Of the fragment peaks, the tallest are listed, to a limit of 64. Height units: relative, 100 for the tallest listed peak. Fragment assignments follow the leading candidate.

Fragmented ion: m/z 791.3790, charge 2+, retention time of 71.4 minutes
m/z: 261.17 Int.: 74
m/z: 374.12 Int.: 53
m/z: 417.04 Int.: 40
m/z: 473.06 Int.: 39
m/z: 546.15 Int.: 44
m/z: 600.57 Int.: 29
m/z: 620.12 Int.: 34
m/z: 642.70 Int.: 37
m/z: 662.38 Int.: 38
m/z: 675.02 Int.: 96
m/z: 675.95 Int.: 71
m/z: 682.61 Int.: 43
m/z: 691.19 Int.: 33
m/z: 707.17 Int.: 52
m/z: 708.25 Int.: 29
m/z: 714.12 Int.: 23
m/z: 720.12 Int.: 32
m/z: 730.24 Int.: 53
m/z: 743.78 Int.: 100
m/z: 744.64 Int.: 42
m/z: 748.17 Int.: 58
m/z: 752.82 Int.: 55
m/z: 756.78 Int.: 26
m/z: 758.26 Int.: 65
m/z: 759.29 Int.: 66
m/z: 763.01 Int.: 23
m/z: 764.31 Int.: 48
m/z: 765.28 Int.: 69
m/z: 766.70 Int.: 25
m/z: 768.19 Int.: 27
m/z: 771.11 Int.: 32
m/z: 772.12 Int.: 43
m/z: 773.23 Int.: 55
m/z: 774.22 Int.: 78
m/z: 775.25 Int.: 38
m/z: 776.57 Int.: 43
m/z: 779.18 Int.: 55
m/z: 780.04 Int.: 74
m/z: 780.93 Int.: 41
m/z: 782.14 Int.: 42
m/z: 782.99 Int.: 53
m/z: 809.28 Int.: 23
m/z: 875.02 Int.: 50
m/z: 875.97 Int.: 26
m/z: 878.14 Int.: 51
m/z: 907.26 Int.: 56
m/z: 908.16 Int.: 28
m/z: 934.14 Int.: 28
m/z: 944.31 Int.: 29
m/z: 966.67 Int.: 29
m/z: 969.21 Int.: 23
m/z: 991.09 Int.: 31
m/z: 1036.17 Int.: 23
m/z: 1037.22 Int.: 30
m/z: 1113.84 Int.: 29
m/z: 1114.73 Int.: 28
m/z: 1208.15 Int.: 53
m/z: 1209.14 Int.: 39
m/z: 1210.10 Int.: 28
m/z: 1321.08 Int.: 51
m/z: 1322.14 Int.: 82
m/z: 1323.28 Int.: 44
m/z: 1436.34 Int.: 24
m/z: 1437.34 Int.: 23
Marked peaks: 261.17 -> y2+ +NK; 374.12 -> y3+ +L; 473.06 -> y4+ +V; 620.12 -> y5+ +M(+15.99); 707.17 -> y6+ +S; 907.26 -> y8+ +IS; 1036.17 -> y9+ +E; 662.38 -> y12++ +SAE; 417.04 -> b4+; 546.15 -> b5+ +E; 675.02 -> b6+ +E; 875.02 -> b8+ +IS; 1208.15 -> b11+ +SM(+15.99)V; 944.31 -> b9-H2O+; 934.14 -> a9+; 782.14 -> p-H2O++; 708.25 -> y6+ iso1; 875.97 -> b8+ iso1; 908.16 -> y8+ iso1; 1209.14 -> b11+ iso1
Candidates:
#1 (-17.03)-QFSAEEISSM(+15.99)VLNK (almost certain)
Theoretical neutral mass: 1580.7392 Da
Intensity explained: 31%
Cleavages seen: 9 of 13
Neutral mass: 1580.743 Da

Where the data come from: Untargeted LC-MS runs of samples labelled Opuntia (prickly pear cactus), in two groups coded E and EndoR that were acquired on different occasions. The peptides result from digestion with trypsin. The fragmentation method was CID. Fragment masses are of low resolution, good to about 0.5 m/z.